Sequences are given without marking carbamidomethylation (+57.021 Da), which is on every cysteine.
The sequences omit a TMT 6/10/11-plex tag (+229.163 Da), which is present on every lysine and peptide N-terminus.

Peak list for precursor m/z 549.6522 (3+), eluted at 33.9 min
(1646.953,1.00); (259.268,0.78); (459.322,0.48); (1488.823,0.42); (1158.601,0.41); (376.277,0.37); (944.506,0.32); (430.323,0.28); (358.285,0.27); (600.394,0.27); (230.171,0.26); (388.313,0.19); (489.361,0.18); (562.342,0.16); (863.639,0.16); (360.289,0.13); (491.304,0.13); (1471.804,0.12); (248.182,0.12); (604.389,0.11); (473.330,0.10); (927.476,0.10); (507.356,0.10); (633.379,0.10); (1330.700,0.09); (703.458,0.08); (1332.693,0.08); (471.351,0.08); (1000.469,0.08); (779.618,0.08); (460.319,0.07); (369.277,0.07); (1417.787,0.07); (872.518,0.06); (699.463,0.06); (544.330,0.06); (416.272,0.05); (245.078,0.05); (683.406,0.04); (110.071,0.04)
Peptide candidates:
- SVQREDVDIK: secure, 99%
Modifications: only the fixed ones | Calculated mass: 1645.9405 Da | Explained intensity: 40% | Bond coverage: 6 of 9 | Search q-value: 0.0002 | Source protein: 5-amino-6-(5-phospho-D-ribitylamino)uracil phosphatase YcsE (ycsE, P42962) | Protein positions: 2-11 | Protein's organism: Bacillus subtilis | Order taken from the database: S1-V2, R4-D6
Ions assigned:
intact tag	230.171
y1+	376.277
b2+	416.272
y2-H2O+	471.351
y2+	489.361
b3+	544.330
y3+	604.389
b4-NH3+	683.406
y4+	703.458
b6-NH3+	927.476
b6+	944.506
b8+	1158.601
p+	1646.953

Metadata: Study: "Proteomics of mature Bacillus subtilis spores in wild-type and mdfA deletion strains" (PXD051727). Sample organism: Bacillus subtilis PY79. Sample conditions: strain: PY79; material: mature spores; extract: high pH reversed-phase peptide fraction; fraction: 1. Enzyme used for proteolysis: trypsin. Acquired on Orbitrap Fusion.